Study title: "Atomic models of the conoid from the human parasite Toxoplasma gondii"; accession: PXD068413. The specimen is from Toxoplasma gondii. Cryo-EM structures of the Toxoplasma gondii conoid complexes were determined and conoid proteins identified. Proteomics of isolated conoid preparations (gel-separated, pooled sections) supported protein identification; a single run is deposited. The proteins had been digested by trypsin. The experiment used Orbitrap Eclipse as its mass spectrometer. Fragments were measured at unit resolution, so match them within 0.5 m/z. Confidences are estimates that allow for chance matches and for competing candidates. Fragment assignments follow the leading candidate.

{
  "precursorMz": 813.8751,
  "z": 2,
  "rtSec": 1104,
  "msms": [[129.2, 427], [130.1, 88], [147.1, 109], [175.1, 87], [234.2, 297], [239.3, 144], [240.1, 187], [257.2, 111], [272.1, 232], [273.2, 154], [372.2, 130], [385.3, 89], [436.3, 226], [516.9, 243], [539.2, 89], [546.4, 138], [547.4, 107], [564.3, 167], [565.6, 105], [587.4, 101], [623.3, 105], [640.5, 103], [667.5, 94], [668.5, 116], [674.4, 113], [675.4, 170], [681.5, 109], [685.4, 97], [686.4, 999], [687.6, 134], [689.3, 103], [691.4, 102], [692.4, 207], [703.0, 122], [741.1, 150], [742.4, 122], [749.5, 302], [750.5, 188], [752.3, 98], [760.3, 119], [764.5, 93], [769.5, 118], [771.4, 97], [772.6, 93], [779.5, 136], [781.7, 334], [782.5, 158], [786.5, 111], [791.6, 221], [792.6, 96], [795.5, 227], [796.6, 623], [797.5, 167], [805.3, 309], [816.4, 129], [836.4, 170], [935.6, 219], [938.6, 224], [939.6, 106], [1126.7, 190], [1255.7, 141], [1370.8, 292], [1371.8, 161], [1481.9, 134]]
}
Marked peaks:
ion	m/z
y1	147.1
y2	234.2
y4	436.3
y5	564.3
y6	692.4
y7	791.6
y8	938.6
y10	1126.7
y11	1255.7
y12	1370.8
b2	257.2
b3	372.2
b6	689.3
b7	836.4
b8	935.6
y1-H2O	129.2
y5-H2O	546.4
y6-H2O	674.4
y6-NH3	675.4
b2-H2O	239.3
b2-NH3	240.1
b13^2 or y13-H2O^2	741.1
precursor-H2O^2	805.3
y7+i	792.6
y8+i	939.6
y12+i	1371.8
Best hit: KQDEGMFVQQSDSK
Certainty: 99%
Modifications: none
Formula: C67H107N19O26S
Calculated mass: 1625.7355 Da
Error: +0.1 ppm
Share of listed intensity explained: 42%
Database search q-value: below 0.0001
Stretches of unproven order: K1-Q2, G5-M6, S11-D12